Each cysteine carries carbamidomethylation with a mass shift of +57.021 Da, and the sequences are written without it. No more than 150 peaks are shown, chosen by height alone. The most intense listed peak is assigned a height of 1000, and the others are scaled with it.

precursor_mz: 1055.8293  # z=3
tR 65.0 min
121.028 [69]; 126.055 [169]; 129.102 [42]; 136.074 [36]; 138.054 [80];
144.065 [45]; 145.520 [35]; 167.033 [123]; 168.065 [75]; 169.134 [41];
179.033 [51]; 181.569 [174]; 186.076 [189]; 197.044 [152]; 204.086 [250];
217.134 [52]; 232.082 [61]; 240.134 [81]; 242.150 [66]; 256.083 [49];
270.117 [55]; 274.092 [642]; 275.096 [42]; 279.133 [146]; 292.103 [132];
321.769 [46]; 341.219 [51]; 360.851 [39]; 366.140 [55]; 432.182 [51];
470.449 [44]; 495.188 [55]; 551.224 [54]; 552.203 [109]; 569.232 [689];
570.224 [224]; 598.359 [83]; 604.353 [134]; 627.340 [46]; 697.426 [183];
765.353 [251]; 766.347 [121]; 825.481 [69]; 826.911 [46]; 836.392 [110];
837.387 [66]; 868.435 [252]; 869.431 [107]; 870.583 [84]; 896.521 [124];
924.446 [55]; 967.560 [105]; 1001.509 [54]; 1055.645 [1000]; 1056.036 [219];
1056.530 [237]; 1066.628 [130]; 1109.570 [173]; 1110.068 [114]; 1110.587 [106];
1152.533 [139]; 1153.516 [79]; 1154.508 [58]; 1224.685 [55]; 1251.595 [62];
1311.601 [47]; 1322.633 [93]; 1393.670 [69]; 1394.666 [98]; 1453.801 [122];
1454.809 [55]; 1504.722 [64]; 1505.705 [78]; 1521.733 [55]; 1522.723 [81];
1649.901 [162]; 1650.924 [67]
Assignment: AGLVEKVQAAVGTSAAPVPSDNH + O-linked sugar of composition HexNAc1Hex1NeuAc2 (+947.323 Da) (site open)
Estimated probability: 0.90
Close rivals: none
Precursor neutral mass: 3164.466 Da
Fragment ions: y5 (569.232), NeuAc-H2O oxonium (274.092), y7 (765.353), HexNAc oxonium (204.086), HexNAc-H2O oxonium (186.076), b7 (697.426), Y0^2+ (1109.570), y12 (1152.533), NeuAc oxonium (292.103), b11 (1066.628), b9 (896.521), b16 (1453.801), Y0^2+ isotope (1110.068), y8 (836.392), y5-17 (552.203), b10 (967.560), y15 isotope (1394.666), y14 (1322.633), b6 (598.359), internal AAP (240.134), HexNAc fragment oxonium (138.054), HexNAc-2H2O oxonium (168.065), b8 (825.481), y15 (1393.670), b3 (242.150), y13 (1251.595), b13 (1224.685), b16 isotope (1454.809), y2 (270.117), HexHexNAc oxonium (366.140), y16 (1521.733), y5-18 (551.224), b4 (341.219), HexNAc fragment oxonium (144.065), NeuAc-H2O oxonium isotope (275.096)

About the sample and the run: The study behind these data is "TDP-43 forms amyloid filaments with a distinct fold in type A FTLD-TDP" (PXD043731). The sample under study is from Homo sapiens. The proteins were cleaved with chymotrypsin. Acquired on Orbitrap Eclipse with HCD.